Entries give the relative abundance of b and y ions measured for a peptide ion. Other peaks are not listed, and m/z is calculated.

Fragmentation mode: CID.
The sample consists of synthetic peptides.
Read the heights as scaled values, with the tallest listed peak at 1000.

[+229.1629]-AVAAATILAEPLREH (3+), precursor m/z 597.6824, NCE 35
326.182; 160 <y(5)++> / 390.704; 40 <y(6)++> / 400.276; 30 <b(2)> / 426.222; 60 <y(7)++> /
441.220; 50 <y(3)> / 471.313; 290 <b(3)> / 482.764; 100 <y(8)++> / 539.306; 40 <y(9)++> /
542.350; 90 <b(4)> / 554.305; 40 <y(4)> / 589.830; 10 <y(10)++> / 613.387; 120 <b(5)> /
651.357; 1000 <y(5)> / 696.386; 420 <y(13)++> / 714.435; 380 <b(6)> / 745.920; 10 <y(14)++> /
753.964; 140 <b(13)++> / 780.400; 440 <y(6)> / 818.485; 530 <b(14)++> / 827.519; 300 <b(7)> /
851.437; 590 <y(7)> / 940.603; 70 <b(8)> / 964.521; 200 <y(8)> / 1011.640; 30 <b(9)> /
1077.605; 10 <y(9)> / 1140.683; 30 <b(10)>

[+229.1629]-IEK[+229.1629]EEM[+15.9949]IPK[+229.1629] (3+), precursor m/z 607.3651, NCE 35
473.328; 50 <y(2)> / 479.802; 30 <b(4)++> / 544.324; 30 <b(5)++> / 586.413; 1000 <y(3)> /
617.841; 10 <b(6)++> / 674.899; 40 <y(7)++>

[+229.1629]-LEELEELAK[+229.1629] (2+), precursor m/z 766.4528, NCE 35
343.254; 280 <b(1)> / 345.223; 10 <y(4)++> / 376.276; 540 <y(1)> / 447.313; 510 <y(2)> /
472.297; 570 <b(2)> / 560.397; 610 <y(3)> / 601.339; 900 <b(3)> / 689.440; 670 <y(4)> /
714.424; 460 <b(4)> / 818.482; 570 <y(5)> / 843.466; 720 <b(5)> / 931.566; 670 <y(6)> /
972.509; 1000 <b(6)> / 1060.609; 470 <y(7)> / 1085.593; 640 <b(7)> / 1156.630; 470 <b(8)> /
1189.651; 510 <y(8)>

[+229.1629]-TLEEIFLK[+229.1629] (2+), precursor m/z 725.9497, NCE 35
331.218; 250 <b(1)> / 375.260; 40 <y(4)++> / 376.276; 570 <y(1)> / 444.302; 230 <b(2)> /
489.360; 380 <y(2)> / 573.345; 560 <b(3)> / 636.428; 960 <y(3)> / 702.387; 1000 <b(4)> /
749.512; 580 <y(4)> / 815.471; 620 <b(5)> / 878.555; 640 <y(5)> / 962.540; 620 <b(6)> /
1007.597; 490 <y(6)> / 1075.624; 500 <b(7)> / 1120.682; 480 <y(7)>

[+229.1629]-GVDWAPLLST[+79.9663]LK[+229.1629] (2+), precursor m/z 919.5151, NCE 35
376.276; 60 <y(1)> / 386.260; 10 <b(2)> / 489.360; 90 <y(2)> / 501.287; 200 <b(3)> /
669.375; 20 <y(9)++> / 670.374; 10 <y(3)> / 687.366; 60 <b(4)> / 757.406; 20 <y(4)> /
758.403; 140 <b(5)> / 855.456; 180 <b(6)> / 870.490; 1000 <y(5)> / 968.540; 20 <b(7)> /
983.574; 20 <y(6)> / 1080.627; 60 <y(7)> / 1081.624; 70 <b(8)> / 1151.664; 20 <y(8)> /
1168.656; 20 <b(9)> / 1337.743; 60 <y(9)>

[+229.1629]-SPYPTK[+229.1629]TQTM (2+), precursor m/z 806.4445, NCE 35
317.202; 430 <b(1)> / 414.255; 20 <b(2)> / 518.289; 140 <y(7)++> / 566.842; 160 <b(6)++> /
577.318; 330 <b(3)> / 599.821; 30 <y(8)++> / 617.366; 250 <b(7)++> / 648.347; 100 <y(9)++> /
674.371; 20 <b(4)> / 681.395; 440 <b(8)++> / 731.919; 370 <b(9)++> / 775.419; 120 <b(5)> /
837.470; 110 <y(5)> / 938.518; 60 <y(6)> / 1035.571; 890 <y(7)> / 1132.677; 50 <b(6)> /
1198.634; 80 <y(8)> / 1233.724; 30 <b(7)> / 1295.687; 1000 <y(9)>

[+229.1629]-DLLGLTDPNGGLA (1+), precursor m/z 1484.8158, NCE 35
458.281; 40 <b(2)> / 528.278; 10 <y(6)> / 571.365; 80 <b(3)> / 628.387; 110 <b(4)> /
741.471; 120 <b(5)> / 842.518; 80 <b(6)> / 914.458; 10 <y(10)> / 957.545; 1000 <b(7)> /
1140.626; 20 <y(12)> / 1168.641; 40 <b(9)> / 1225.663; 30 <b(10)> / 1282.684; 80 <b(11)> /
1395.768; 170 <b(12)>

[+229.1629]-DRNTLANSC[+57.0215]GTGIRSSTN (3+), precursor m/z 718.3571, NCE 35
251.153; 70 <b(2)++> / 308.174; 116 <b(3)++> / 345.197; 465 <b(1)> / 358.698; 116 <b(4)++> /
415.240; 233 <b(5)++> / 450.759; 465 <b(6)++> / 501.298; 46 <b(2)> / 507.780; 1000 <b(7)++> /
551.296; 558 <b(8)++> / 564.274; 186 <y(5)> / 570.259; 23 <y(11)++> / 615.341; 70 <b(3)> /
627.281; 23 <y(12)++> / 631.311; 651 <b(9)++> / 659.822; 977 <b(10)++> / 662.799; 163 <y(13)++> /
677.358; 209 <y(6)> / 710.346; 116 <b(11)++> / 734.379; 302 <y(7)> / 738.857; 791 <b(12)++> /
769.865; 23 <y(15)++> / 795.399; 674 <b(13)++> / 829.473; 140 <b(5)> / 835.427; 233 <y(8)> /
873.449; 140 <b(14)++> / 892.448; 651 <y(9)> / 900.510; 302 <b(6)> / 904.937; 419 <y(17)++> /
960.481; 93 <b(16)++> / 1011.005; 116 <b(17)++> / 1014.553; 233 <b(7)> / 1052.479; 302 <y(10)> /
1101.585; 70 <b(8)> / 1139.511; 233 <y(11)> / 1253.554; 140 <y(12)> / 1318.637; 23 <b(10)> /
1324.591; 93 <y(13)> / 1437.675; 23 <y(14)> / 1538.723; 23 <y(15)>

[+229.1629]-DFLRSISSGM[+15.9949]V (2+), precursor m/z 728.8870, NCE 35
265.122; 20 <y(2)> / 322.143; 20 <y(3)> / 345.197; 340 <b(1)> / 409.175; 10 <y(4)> /
424.745; 70 <b(5)++> / 481.287; 120 <b(6)++> / 483.258; 20 <y(9)++> / 492.266; 170 <b(2)> /
496.207; 60 <y(5)> / 524.803; 140 <b(7)++> / 568.319; 120 <b(8)++> / 596.830; 180 <b(9)++> /
605.350; 100 <b(3)> / 609.291; 30 <y(6)> / 670.348; 1000 <b(10)++> / 761.451; 90 <b(4)> /
848.483; 30 <b(5)> / 852.424; 60 <y(8)> / 961.567; 90 <b(6)> / 965.508; 80 <y(9)> /
1048.599; 200 <b(7)> / 1112.577; 220 <y(10)> / 1135.631; 20 <b(8)> / 1192.652; 60 <b(9)>

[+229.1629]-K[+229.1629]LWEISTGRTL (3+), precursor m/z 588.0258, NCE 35
233.150; 36 <y(2)> / 294.218; 250 <b(1)++> / 350.760; 322 <b(2)++> / 443.799; 322 <b(3)++> /
446.272; 71 <y(4)> / 508.321; 1000 <b(4)++> / 531.783; 929 <y(9)++> / 547.320; 107 <y(5)> /
564.863; 500 <b(5)++> / 608.379; 250 <b(6)++> / 634.352; 393 <y(6)> / 658.903; 143 <b(7)++> /
687.413; 214 <b(8)++> / 700.512; 36 <b(2)> / 747.436; 536 <y(7)> / 876.479; 286 <y(8)> /
1062.558; 143 <y(9)> / 1175.642; 71 <y(10)>

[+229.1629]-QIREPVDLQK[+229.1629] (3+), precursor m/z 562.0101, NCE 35
314.211; 40 <b(3)++> / 358.229; 20 <b(1)> / 376.276; 100 <y(1)> / 378.732; 50 <b(4)++> /
427.258; 10 <b(5)++> / 464.787; 10 <y(6)++> / 471.313; 20 <b(2)> / 476.793; 40 <b(6)++> /
504.334; 70 <y(2)> / 534.306; 1000 <b(7)++> / 590.848; 30 <b(8)++> / 607.359; 10 <y(8)++> /
617.418; 400 <y(3)> / 654.877; 40 <b(9)++> / 663.901; 50 <y(9)++> / 732.445; 60 <y(4)> /
756.457; 20 <b(4)> / 928.567; 40 <y(6)> / 1067.605; 20 <b(7)>

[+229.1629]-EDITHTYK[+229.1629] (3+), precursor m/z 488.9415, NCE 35
320.697; 30 <y(3)++> / 359.213; 40 <b(1)> / 376.276; 440 <y(1)> / 389.226; 350 <y(4)++> /
413.219; 430 <b(5)++> / 439.750; 40 <y(5)++> / 463.743; 760 <b(6)++> / 474.240; 890 <b(2)> /
496.292; 250 <y(6)++> / 539.339; 960 <y(2)> / 545.274; 110 <b(7)++> / 553.806; 40 <y(7)++> /
587.324; 170 <b(3)> / 640.387; 1000 <y(3)> / 688.371; 670 <b(4)> / 777.446; 40 <y(4)> /
825.430; 50 <b(5)>

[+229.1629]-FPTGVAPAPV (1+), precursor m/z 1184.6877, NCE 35
377.239; 80 <b(1)> / 383.229; 20 <y(4)> / 454.266; 20 <y(5)> / 575.339; 50 <b(3)> /
632.361; 170 <b(4)> / 731.429; 600 <b(5)> / 802.466; 1000 <b(6)> / 808.456; 290 <y(9)> /
899.519; 40 <b(7)> / 970.556; 620 <b(8)> / 1067.609; 10 <b(9)>

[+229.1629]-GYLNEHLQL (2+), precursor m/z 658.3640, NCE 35
260.160; 40 <y(2)> / 373.245; 30 <y(3)> / 450.255; 30 <b(2)> / 472.245; 1000 <b(6)++> /
510.303; 50 <y(4)> / 515.272; 90 <y(8)++> / 528.787; 460 <b(7)++> / 563.339; 30 <b(3)> /
592.817; 900 <b(8)++> / 639.346; 10 <y(5)> / 677.382; 70 <b(4)> / 753.389; 10 <y(6)> /
806.425; 290 <b(5)> / 943.484; 240 <b(6)> / 1029.536; 10 <y(8)> / 1056.568; 250 <b(7)>